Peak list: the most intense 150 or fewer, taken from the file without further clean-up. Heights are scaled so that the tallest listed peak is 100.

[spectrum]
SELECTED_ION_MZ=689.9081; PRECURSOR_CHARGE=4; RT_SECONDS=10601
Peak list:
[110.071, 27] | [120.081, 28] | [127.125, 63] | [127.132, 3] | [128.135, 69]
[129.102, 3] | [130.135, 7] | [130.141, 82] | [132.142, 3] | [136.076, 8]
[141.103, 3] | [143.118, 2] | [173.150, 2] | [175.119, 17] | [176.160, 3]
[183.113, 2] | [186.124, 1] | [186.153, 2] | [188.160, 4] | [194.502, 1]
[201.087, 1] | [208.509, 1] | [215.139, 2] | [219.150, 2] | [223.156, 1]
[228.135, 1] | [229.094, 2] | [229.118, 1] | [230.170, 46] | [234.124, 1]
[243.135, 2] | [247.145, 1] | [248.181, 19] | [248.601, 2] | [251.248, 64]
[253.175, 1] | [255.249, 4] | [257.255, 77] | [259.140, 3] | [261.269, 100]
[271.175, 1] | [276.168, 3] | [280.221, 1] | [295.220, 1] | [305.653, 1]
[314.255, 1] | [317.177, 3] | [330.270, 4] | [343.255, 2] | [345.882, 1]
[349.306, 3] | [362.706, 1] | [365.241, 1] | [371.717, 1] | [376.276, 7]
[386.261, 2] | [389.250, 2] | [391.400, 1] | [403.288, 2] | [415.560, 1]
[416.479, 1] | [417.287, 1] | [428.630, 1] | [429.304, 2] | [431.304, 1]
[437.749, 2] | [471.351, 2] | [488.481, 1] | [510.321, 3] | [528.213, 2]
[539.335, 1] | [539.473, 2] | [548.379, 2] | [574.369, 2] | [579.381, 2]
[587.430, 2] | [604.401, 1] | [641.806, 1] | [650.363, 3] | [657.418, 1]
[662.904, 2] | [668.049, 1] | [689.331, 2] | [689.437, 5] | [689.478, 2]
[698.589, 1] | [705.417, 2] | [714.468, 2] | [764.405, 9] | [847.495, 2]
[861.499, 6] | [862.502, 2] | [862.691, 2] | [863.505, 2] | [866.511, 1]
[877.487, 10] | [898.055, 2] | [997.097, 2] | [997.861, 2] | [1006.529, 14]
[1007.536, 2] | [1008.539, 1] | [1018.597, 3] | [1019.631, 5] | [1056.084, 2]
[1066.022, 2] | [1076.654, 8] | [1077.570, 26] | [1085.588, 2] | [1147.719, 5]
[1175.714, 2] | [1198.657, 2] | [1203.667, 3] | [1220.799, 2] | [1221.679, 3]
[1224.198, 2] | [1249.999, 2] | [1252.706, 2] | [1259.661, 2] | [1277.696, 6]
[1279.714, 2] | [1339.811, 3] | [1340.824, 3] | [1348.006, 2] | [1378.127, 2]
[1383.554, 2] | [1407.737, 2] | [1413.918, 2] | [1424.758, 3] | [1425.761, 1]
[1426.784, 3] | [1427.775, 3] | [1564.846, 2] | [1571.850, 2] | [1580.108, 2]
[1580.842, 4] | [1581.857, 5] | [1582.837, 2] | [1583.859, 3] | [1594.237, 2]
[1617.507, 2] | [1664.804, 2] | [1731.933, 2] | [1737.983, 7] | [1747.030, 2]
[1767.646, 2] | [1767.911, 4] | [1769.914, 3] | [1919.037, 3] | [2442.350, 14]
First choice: [TMT6plex]-K[TMT6plex]FVADGVFK[TMT6plex]AELNNFLTR (prob. 0.99)
Mods: a TMT 6/10/11-plex tag on the N-terminus, a TMT 6/10/11-plex tag on K1 and a TMT 6/10/11-plex tag on K9; Theoretical neutral mass: 2755.5994 Da; Matched intensity: 45%; Backbone bonds with an ion: 13 of 17; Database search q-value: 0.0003; Neutral mass: 2755.603 Da; Order taken from the database: F2-V3, A4-D5, F8-K9, N14-F15
Explained peaks: imm(F) at 120.081 | tag reporter at 127.125 | tag reporter at 127.132 | tag reporter at 128.135 | tag reporter at 130.135 | tag reporter at 130.141 | y1 at 175.119 | y3-H2O^2 at 186.124 | cleaved tag at 230.170 | y2-NH3 at 259.140 | y2 at 276.168 | y5-NH3^2 at 317.177 | y3 at 389.250 | b3^2 at 417.287 | b5^2 at 510.321 | b1 at 587.430 | int VFK[TMT6plex] at 604.401 | y5 at 650.363 | int FK[TMT6plex]AE at 705.417 | y6 at 764.405 | b17^3 at 861.499 | y7 at 877.487 | b12^2 at 997.097 | y8 at 1006.529 | y8 iso1 at 1007.536 | y8 iso2 at 1008.539 | b5 at 1019.631 | b6 at 1076.654 | y9 at 1077.570 | y17^2 at 1085.588 | a7 at 1147.719 | b7 at 1175.714 | y11-NH3 at 1564.846 | y13 at 1737.983

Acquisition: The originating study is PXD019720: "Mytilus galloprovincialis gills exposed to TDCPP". The analysed material came from Mytilus galloprovincialis. Sample details: run type: fraction series; material: gills; mixed conditions: control, solvent control (acetone) and TDCPP 10 µg/L at 7 and 28 days; extract: high pH reversed-phase peptide fraction; fraction: fraction 8. Cleaved with trypsin. MS instrument: LTQ Orbitrap Elite.